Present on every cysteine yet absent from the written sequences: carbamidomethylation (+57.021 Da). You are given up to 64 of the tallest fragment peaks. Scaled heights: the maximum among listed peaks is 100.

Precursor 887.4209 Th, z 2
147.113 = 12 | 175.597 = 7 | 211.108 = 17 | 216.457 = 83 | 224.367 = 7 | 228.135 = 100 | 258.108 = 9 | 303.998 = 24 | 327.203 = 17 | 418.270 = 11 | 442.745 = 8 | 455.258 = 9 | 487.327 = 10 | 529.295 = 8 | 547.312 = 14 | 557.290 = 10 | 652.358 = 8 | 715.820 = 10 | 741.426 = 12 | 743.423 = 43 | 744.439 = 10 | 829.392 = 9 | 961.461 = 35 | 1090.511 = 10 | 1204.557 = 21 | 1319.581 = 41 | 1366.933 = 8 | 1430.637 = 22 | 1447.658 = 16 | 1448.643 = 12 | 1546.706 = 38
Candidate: no confident match
Neutral mass: 1772.827 Da

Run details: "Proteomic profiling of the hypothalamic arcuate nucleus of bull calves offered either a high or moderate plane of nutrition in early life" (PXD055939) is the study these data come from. Sample organism: Bos taurus. Experimental condition: material: hypothalamic arcuate nucleus. Digested with trypsin. Tandem mass spectra were obtained on Q Exactive HF by means of HCD fragmentation.